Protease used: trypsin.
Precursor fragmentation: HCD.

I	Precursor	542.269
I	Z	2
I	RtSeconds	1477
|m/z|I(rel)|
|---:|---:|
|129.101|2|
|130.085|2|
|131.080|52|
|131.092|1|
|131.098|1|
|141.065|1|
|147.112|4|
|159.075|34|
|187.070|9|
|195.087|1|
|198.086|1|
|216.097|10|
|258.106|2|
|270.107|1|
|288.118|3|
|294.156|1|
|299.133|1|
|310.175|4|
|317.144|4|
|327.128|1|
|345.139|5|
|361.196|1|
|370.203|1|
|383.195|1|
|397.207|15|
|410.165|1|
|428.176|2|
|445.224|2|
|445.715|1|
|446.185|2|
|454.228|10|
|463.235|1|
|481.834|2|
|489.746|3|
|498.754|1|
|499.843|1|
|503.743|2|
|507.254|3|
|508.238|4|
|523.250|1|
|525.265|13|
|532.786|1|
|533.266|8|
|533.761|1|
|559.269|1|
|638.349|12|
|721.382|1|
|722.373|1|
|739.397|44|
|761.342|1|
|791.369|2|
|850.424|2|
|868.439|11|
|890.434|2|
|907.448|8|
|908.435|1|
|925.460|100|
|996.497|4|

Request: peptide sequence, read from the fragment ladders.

Precursor m/z 542.269 at 2+ works out to 1082.523 Da neutral mass.

The y series goes from the C-terminus, and its starting value is water plus a proton (19.018):
y1 147.112: +128.094 = K
y2 310.175: +163.063 = Y
y3 397.207: +87.032 = S
y4 525.265: +128.058 = Q
y5 638.349: +113.084 = L/I
y6 739.397: +101.048 = T
y7 868.439: +129.042 = E
y8 925.460: +57.021 = G
y9 996.497: +71.037 = A
Last y ion to whole peptide (MH+): 87.03 = S

b series, read from the N-terminus, starting from a proton (1.007):
b2 159.075: +158.068 = perhaps A + S, or G + T (order unknown)
b3 216.097: +57.022 = G
b4 345.139: +129.042 = E
b5 446.185: +101.046 = T
b6 559.269: +113.084 = L/I

Matched to SAGETIQSYK, 1082.524 Da calc. The masses do not tell L from I, so that choice is not read from the ladders.

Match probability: 99%
Explained peaks:
m/z 129.101: y1-H2O
m/z 130.085: y1-NH3
m/z 131.080: a2
m/z 141.065: b2-H2O
m/z 147.112: y1
m/z 159.075: b2
m/z 187.070: int. GE
m/z 198.086: b3-H2O
m/z 216.097: b3
m/z 258.106: int. AGE
m/z 270.107: int. GET-H2O
m/z 288.118: int. GET
m/z 310.175: y2
m/z 317.144: a4
m/z 327.128: b4-H2O
m/z 345.139: b4
m/z 361.196: y6-H2O++
m/z 370.203: y6++
m/z 397.207: y3
m/z 428.176: b5-H2O
m/z 446.185: b5
m/z 454.228: y8-H2O++
m/z 463.235: y8++
m/z 489.746: y9-H2O++
m/z 498.754: y9++
m/z 507.254: y4-H2O
m/z 508.238: y4-NH3
m/z 525.265: y4
m/z 533.266: parent-H2O++
m/z 559.269: b6
m/z 638.349: y5
m/z 721.382: y6-H2O
m/z 722.373: y6-NH3
m/z 739.397: y6
m/z 850.424: y7-H2O
m/z 868.439: y7
m/z 907.448: y8-H2O
m/z 908.435: y8-NH3
m/z 925.460: y8
m/z 996.497: y9